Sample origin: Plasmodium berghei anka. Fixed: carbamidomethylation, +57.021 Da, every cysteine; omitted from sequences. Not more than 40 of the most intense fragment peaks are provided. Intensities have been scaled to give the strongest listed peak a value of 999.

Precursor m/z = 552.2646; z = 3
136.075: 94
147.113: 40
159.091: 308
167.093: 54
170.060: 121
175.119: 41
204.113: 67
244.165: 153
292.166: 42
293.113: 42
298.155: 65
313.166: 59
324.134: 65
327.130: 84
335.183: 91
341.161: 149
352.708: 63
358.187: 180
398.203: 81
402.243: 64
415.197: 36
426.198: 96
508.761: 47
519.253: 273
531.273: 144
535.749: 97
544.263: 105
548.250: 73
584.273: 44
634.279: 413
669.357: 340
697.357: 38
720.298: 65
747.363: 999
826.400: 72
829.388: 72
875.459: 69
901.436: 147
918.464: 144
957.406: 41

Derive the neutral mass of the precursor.
Subtract 1.00728 from the m/z and multiply the result by 3: 1653.772 Da.

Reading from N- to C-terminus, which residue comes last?
That is lysine (K).

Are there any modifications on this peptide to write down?
No.

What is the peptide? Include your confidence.
YKYEIECPDNVPK
Assignment confidence: 99%

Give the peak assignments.
147.113 [y_1], 244.165 [y_2], 669.357 [y_6], 335.183 [y_6^2], 829.388 [y_7], 415.197 [y_7^2], 292.166 [b_2], 584.273 [b_4], 697.357 [b_5], 826.400 [b_6], 136.075 [imm Y]

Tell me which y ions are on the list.
y1, y2, y6 and y7.